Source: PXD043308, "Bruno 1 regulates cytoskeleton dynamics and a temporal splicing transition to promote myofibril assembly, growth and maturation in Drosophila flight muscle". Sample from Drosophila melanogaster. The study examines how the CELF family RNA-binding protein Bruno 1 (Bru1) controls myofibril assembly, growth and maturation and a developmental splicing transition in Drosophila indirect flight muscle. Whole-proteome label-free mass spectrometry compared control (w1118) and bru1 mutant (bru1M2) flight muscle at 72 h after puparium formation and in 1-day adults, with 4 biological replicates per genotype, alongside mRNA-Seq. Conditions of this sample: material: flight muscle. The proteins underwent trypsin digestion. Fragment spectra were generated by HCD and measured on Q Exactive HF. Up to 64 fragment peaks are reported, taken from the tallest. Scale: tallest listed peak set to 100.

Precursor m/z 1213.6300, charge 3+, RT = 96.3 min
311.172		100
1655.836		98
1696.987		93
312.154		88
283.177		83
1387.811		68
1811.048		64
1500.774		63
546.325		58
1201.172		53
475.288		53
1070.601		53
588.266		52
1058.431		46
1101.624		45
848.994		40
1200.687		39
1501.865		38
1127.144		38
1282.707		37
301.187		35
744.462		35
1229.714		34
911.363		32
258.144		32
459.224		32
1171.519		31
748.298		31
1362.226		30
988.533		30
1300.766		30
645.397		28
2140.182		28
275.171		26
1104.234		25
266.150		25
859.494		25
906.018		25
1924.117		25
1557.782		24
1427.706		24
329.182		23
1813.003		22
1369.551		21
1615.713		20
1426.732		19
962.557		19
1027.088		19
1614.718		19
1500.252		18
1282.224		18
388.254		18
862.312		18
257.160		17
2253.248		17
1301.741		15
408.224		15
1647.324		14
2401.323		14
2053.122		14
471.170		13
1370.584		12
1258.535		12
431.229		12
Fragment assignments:
275.171 y2 +QK
388.254 y3 +I
475.288 y4 +S
546.325 y5 +A
645.397 y6 +V
744.462 y7 +V
859.494 y8 +D
988.533 y9 +E
1101.624 y10 +L
1229.714 y11 +K
1300.766 y12 +A
1696.987 y16
848.994 y16(2+)
1811.048 y17 +N
906.018 y17(2+)
1924.117 y18 +I
962.557 y18(2+)
2053.122 y19 +E
1027.088 y19(2+)
2140.182 y20 +S
1070.601 y20(2+)
2253.248 y21 +L
1127.144 y21(2+)
1200.687 y22(2+) +F
1282.224 y23(2+) +Y
1362.226 y24(2+) +C[+57.0215]
1426.732 y25(2+) +E
1500.252 y26(2+) +F
1557.782 y27(2+) +D
1655.836 y29(2+) +PV
329.182 b4
257.160 y2-18
258.144 y2-17
1647.324 y29-17(2+)
311.172 b4-18
408.224 b5-18
301.187 a4
312.154 int. PVD
459.224 int. PVDF
471.170 int. C[+57.0215]YF
588.266 int. PVDFE
748.298 int. PVDFEC[+57.0215]
Leading candidate: AASVPVDFEC[+57.0215]YFLSEINPVLSAKLEDVVASIQK
Match probability: 0.99
Lower-ranked matches: -
Modified residues: carbamidomethylation on C10 | Molecular formula: C165H260N38O52S | Monoisotopic mass: 3637.8590 Da | Backbone bonds with an ion: 24 of 32 | Observed mass: 3637.868 Da